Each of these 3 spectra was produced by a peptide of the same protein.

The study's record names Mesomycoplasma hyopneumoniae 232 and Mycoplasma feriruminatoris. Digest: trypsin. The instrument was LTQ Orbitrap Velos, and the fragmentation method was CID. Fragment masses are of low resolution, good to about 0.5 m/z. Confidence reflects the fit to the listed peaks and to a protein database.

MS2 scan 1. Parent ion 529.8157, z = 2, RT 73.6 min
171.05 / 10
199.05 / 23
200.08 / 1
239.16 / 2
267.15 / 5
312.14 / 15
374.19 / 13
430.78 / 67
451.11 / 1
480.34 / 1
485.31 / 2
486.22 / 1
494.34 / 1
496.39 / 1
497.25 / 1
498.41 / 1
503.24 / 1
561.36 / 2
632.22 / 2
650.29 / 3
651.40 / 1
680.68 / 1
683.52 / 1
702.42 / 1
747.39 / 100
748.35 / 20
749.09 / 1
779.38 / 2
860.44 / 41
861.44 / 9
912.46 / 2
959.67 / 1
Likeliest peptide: VVLPFEQVK
Confidence: 99%
Annotation: 747.39 y6+, 430.78 y7++, 860.44 y7+, 199.05 b2+, 748.35 y6+ isotope, 312.14 b3+, 374.19 y3+, 171.05 a2+, 861.44 y7+ isotope, 650.29 y5+, 912.46 b8+, 651.40 y5+ isotope

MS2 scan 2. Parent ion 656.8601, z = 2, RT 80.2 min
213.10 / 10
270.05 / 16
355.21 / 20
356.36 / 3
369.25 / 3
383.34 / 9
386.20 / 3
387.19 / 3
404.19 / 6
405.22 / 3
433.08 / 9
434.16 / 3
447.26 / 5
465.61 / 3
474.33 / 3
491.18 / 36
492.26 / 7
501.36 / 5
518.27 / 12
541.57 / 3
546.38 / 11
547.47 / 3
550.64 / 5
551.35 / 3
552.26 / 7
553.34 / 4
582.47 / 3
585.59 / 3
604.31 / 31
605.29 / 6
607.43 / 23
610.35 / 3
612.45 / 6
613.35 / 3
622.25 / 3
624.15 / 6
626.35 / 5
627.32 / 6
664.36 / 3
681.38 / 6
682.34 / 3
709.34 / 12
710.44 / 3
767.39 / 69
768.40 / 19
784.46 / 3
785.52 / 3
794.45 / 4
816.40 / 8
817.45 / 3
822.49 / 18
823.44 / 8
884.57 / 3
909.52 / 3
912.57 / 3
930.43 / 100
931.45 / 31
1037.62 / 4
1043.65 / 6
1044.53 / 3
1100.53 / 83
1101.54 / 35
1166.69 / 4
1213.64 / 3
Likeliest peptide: VLGLYYLSQEK
Confidence: 99%
Annotation: 930.43 y7+, 1100.53 y9+, 767.39 y6+, 491.18 y4+, 1101.54 y9+ isotope, 931.45 y7+ isotope, 604.31 y5+, 607.43 y10++, 355.21 a4+, 768.40 y6+ isotope, 822.49 b7+, 270.05 b3+, 709.34 b6+, 518.27 a5+, 546.38 b5+, 213.10 b2+, 383.34 b4+, 823.44 b7+ isotope, 492.26 y4+ isotope, 681.38 a6+, 1043.65 y8+, 404.19 y3+, 605.29 y5+ isotope, 1166.69 b10+, 1037.62 b9+, 794.45 a7+, 1044.53 y8+ isotope, 386.20 y3-H2O+, 1213.64 y10+, 909.52 b8+, 547.47 b5+ isotope, 710.44 b6+ isotope

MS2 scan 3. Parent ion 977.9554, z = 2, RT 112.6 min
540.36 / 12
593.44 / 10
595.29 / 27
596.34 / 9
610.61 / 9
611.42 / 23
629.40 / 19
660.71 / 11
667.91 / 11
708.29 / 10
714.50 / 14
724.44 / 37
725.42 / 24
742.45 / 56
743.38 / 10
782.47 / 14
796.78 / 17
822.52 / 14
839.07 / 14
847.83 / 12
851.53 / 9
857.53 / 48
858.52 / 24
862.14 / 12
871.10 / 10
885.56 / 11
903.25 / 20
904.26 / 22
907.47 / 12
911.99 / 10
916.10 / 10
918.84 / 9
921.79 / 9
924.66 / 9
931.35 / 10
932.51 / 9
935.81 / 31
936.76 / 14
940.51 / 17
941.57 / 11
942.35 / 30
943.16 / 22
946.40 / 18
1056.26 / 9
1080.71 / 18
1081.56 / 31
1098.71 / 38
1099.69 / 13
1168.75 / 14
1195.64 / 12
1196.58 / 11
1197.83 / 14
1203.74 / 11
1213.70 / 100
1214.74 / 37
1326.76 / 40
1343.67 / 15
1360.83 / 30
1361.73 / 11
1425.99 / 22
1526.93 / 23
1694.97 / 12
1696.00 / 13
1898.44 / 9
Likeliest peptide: EDIATVIDQLDFGNYQN
Confidence: 99%
Annotation: 1213.70 y10+, 742.45 y6+, 857.53 y7+ or b8+, 1326.76 y11+, 1098.71 y9+ or b10+, 1214.74 y10+ isotope, 724.44 y6-H2O+ or b7-H2O+, 1081.56 y9-NH3+, 1360.83 b12+, 595.29 y5+, 611.42 b6-H2O+, 1526.93 y13+, 629.40 b6+, 1080.71 b10-H2O+, 714.50 a7+, 1696.00 b15+ isotope, 1694.97 b15+, 1195.64 y10-H2O+ or b11-H2O+, 1361.73 b12+ isotope, 743.38 y6+ isotope, 596.34 y5+ isotope

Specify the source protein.
DNA-directed RNA polymerase subunit beta' (rpoC, Q5ZZS2, Mesomycoplasma hyopneumoniae).

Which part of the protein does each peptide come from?
VLGLYYLSQEK (590-600), VVLPFEQVK (631-639), EDIATVIDQLDFGNYQN (733-749).

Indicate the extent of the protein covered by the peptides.
The peptides include 37 of the 1412 residues of the protein (3%).